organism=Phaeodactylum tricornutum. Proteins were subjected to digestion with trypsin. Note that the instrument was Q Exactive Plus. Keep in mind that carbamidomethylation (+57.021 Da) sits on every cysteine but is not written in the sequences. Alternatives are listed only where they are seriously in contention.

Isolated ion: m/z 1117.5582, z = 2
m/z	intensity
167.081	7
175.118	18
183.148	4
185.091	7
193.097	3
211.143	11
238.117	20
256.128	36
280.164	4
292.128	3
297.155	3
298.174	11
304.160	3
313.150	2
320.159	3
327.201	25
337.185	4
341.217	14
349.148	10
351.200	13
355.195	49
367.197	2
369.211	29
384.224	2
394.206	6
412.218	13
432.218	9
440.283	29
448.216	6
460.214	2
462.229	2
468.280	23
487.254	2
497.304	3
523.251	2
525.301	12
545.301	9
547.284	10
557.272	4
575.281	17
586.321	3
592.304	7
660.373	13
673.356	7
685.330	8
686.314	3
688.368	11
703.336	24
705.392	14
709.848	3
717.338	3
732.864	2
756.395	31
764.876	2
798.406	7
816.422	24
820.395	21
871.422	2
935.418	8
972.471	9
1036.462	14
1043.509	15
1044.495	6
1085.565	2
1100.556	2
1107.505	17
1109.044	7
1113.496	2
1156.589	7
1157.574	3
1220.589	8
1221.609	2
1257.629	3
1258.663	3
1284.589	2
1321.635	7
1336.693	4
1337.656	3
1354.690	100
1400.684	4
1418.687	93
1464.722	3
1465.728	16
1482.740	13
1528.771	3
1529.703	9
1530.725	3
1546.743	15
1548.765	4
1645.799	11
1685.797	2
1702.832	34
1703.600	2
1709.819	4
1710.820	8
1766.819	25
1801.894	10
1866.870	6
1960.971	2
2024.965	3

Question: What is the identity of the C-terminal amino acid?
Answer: Arginine, written R.

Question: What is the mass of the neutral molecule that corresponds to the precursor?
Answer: Mass (neutral) 2233.102 Da, computed as (m/z − 1.00728) × 2.

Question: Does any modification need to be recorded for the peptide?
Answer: Yes, it is modified: oxidation on M15.

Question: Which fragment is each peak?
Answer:
y(1) 175.118
a(2) 183.148
b(2) 211.143
int(PSA-H2O) 238.117
int(PSA) 256.128
b(3)-H2O 280.164
b(3) 298.174
y(2) 304.160
int(VGY) 320.159
a(4) 341.217
int(GYQ) 349.148
b(4)-H2O 351.200
int(PSAV) 355.195
b(4) 369.211
int(PSAVG) 412.218
y(3) 432.218
a(5) 440.283
int(VGYQ) 448.216
b(5) 468.280
a(6) 497.304
b(6) 525.301
y(4) 545.301
int(PSAVGY) 575.281
y(6) 673.356
b(7) 688.368
y(13)^2+ 709.848
y(7)-CH4SO 756.395
y(14)-H2O^2+ 764.876
b(8)-H2O 798.406
b(8) 816.422
y(7) 820.395
y(8)-CH4SO 871.422
y(8) 935.418
y(9)-CH4SO 972.471
y(9) 1036.462
y(10)-CH4SO 1043.509
y(10) 1107.505
p-NH3^2+ 1109.044
y(11)-CH4SO 1156.589
y(11) 1220.589
y(12)-CH4SO 1257.629
y(12) 1321.635
y(13)-CH4SO 1354.690
y(13)-H2O 1400.684
y(13) 1418.687
y(14)-CH4SO 1482.740
y(14) 1546.743
y(16)-CH4SO 1702.832
y(15) 1709.819
y(15) iso1 1710.820
y(16) 1766.819
y(17)-CH4SO 1801.894

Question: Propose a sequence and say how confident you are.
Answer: IPSAVGYQPTLATDM(+15.99)GALQER
How sure: high, 99%

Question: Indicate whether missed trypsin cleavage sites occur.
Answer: No missed cleavages.

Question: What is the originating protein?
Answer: ATP synthase subunit beta (atpB, B7FS46), residues 301 to 321.